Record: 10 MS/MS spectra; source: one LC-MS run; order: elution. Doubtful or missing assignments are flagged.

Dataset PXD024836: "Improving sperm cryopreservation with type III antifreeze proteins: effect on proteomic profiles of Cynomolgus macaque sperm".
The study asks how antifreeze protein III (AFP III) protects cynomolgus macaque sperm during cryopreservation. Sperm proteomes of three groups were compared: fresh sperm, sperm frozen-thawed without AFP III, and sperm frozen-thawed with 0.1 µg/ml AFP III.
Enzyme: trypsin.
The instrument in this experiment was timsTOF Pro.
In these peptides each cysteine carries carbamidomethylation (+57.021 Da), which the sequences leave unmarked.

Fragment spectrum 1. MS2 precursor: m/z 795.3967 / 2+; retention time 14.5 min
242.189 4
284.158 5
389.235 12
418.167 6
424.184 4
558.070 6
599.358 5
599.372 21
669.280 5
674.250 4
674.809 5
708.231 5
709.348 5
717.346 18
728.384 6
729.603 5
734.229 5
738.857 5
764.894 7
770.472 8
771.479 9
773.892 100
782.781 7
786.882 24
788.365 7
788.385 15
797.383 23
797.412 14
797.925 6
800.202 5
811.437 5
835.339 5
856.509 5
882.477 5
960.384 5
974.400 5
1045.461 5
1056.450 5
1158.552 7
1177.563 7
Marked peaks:
389.235 → y3 +LEK
599.372 → y5 +PL
770.472 → y6 +K(carb)
674.809 → y10 2+
738.857 → y11 2+ +K
974.400 → b7-NH3
786.882 → parent-NH3 2+
Possible peptides:
  LKECCEK(carb)PLLEK (40%)
Measured neutral mass: 1588.779 Da

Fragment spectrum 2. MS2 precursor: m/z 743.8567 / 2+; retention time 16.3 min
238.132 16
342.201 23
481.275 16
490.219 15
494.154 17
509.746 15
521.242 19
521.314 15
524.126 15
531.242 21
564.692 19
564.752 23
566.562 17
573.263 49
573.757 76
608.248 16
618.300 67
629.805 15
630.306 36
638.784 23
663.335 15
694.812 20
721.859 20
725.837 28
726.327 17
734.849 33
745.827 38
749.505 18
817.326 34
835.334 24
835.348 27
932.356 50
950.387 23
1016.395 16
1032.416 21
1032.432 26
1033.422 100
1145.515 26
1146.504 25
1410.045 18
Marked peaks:
521.242 → y5
618.300 → y6 +P
835.348 → y8 +GC
1032.432 → y10 +T(-h2o)N
1145.515 → y11 +L
573.263 → y11 2+
629.805 → y12 2+ +I
342.201 → b3 +EVI
932.356 → y9-NH3
564.752 → y11-NH3 2+
734.849 → parent-H2O 2+
Possible peptides:
  EVILT(-h2o)NGCPTGESK (40%)
Measured neutral mass: 1485.699 Da

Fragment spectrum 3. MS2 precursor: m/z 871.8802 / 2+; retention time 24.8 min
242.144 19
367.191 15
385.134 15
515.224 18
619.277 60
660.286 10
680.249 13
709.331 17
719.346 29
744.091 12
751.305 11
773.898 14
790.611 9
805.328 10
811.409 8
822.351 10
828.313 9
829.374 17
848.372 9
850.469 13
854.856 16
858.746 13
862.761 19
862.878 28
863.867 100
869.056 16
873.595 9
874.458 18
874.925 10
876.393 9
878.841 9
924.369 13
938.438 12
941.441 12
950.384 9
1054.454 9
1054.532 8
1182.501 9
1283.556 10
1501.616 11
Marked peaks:
619.277 → y5
938.438 → y8 +GYV
1182.501 → y10 +ED
1283.556 → y11 +T
1501.616 → y13 +SM
751.305 → y13 2+
242.144 → b2 +QL
805.328 → b7
862.878 → parent-H2O 2+
Possible peptides:
  QLSMTEDGYVHYGDK (85%)
Bonds covered: 5 of 14; Measured neutral mass: 1741.746 Da; Termini: one end was not made by the enzyme

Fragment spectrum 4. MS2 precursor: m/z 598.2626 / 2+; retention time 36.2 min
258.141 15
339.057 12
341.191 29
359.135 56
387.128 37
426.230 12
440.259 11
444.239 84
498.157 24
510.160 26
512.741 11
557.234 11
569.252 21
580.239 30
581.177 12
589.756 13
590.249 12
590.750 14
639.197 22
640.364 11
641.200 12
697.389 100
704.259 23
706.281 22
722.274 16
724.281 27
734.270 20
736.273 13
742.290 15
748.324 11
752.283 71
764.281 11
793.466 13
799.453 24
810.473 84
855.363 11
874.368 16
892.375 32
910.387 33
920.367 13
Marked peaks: -
Possible peptides: unidentified
Measured neutral mass: 1194.511 Da

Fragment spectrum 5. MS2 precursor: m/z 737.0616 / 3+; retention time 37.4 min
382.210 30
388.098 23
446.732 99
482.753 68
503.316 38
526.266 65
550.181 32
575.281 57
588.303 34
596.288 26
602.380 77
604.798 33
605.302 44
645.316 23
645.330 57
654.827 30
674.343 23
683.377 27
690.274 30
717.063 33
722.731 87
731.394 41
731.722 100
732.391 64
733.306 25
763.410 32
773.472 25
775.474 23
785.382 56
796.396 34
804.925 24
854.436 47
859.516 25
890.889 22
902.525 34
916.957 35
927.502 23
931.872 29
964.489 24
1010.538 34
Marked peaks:
503.316 → y5
602.380 → y6 +V
773.472 → y7 +K(carb)
902.525 → y8 +E
763.410 → b7
382.210 → b7 2+
446.732 → b8 2+ +E
604.798 → b12 2+
596.288 → b12-NH3 2+
645.330 → b13-H2O 2+
916.957 → b18-H2O 2+
731.394 → parent-NH3 3+
605.302 → b12 2+ isotope
Possible peptides:
  KPMVLGHEASGTVEK(carb)VGSLVK (40%)
Measured neutral mass: 2208.163 Da

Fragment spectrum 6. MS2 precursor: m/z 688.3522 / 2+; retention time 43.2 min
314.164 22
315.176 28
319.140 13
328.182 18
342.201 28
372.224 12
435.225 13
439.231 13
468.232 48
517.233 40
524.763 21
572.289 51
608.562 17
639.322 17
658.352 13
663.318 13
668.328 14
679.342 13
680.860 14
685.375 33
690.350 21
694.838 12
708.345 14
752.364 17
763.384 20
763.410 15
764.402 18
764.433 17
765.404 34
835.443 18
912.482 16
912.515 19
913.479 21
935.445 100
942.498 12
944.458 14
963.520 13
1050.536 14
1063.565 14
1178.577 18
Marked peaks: -
Possible peptides: unknown
Measured neutral mass: 1374.690 Da

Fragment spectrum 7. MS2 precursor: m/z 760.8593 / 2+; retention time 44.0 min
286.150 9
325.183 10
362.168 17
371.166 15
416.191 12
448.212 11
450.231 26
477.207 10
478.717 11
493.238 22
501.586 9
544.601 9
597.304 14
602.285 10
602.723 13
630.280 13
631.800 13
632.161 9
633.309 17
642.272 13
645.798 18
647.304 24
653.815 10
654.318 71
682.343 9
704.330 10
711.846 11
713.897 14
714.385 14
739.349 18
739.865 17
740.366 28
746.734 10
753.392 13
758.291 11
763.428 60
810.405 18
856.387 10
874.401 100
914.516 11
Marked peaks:
450.231 → y4
597.304 → y5 +F
654.318 → y6 +G
874.401 → y8 +GY
653.815 → y11 2+ +FNK(carb)
362.168 → b3 +DVF
647.304 → b5 +NK(carb)
704.330 → b6 +G
810.405 → y8-CH4SO
630.280 → b5-NH3
Possible peptides:
  DVFNK(carb)GYGFGM(ox)VK (90%)
Bonds covered: 7 of 12; Measured neutral mass: 1519.704 Da

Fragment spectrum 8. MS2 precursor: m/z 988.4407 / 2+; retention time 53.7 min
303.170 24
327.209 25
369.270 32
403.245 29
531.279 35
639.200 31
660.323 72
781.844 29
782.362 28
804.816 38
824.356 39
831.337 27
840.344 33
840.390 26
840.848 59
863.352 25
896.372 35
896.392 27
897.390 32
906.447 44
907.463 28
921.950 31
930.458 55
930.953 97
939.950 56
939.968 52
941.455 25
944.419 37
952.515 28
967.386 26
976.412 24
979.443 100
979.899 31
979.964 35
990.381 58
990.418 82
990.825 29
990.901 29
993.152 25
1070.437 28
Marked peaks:
531.279 → y4
660.323 → y5 +E
896.392 → y16 2+
896.372 → b9
1070.437 → b11 +SS
831.337 → y15-NH3 2+
944.419 → y17-NH3 2+
979.443 → parent-H2O 2+
Possible peptides:
  AILAGSTS(ph)DSSVFEEVQR (20%)
  AILAGSTSDS(ph)SVFEEVQR (15%)
  AILAGSTSDSS(ph)VFEEVQR (10%)
  AILAGS(ph)TSDSSVFEEVQR (5%)
Measured neutral mass: 1974.867 Da

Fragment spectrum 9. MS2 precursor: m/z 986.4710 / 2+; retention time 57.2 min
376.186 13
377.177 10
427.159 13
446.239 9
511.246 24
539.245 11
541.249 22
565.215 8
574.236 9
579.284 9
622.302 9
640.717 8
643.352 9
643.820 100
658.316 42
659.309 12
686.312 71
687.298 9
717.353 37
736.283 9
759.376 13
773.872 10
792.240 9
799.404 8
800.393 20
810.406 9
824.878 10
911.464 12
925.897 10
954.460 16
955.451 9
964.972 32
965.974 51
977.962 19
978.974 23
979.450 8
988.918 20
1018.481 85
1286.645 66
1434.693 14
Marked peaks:
446.239 → y4
1018.481 → y9
1286.645 → y11 +PK(carb)
643.820 → y11 2+
717.353 → y12 2+ +F
376.186 → b3 +LFD
539.245 → b4 +Y
686.312 → b5 +F
954.460 → b7 +PK(carb)
658.316 → a5
977.962 → parent-NH3 2+
579.284 → internal YFPK(carb)
Possible peptides:
  LFDYFPK(carb)PYPNTEAAR (40%)
Measured neutral mass: 1970.927 Da

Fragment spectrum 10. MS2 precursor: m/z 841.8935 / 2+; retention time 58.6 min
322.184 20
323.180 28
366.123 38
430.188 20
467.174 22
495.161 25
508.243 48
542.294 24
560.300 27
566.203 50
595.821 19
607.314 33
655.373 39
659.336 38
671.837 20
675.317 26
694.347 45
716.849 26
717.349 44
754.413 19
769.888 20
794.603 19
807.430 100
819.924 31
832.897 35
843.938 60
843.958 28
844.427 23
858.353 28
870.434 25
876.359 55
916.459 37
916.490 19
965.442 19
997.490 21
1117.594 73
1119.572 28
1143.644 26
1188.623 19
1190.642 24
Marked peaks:
322.184 → y2 +FR
508.243 → y4 +AD
607.314 → y5 +V
694.347 → y6 +S
807.430 → y7 +L
1117.594 → y11
1188.623 → y12 +A
659.336 → y13 2+ +E
716.849 → y14 2+ +D
366.123 → b3 +SYD
495.161 → b4 +E
566.203 → b5 +A
876.359 → b9
858.353 → b9-H2O
467.174 → a4
832.897 → parent-H2O 2+
717.349 → y14 2+ isotope
Possible peptides:
  SYDEAGT(-h2o)GLLSVADFR (85%)
Bonds covered: 9 of 15; Measured neutral mass: 1681.772 Da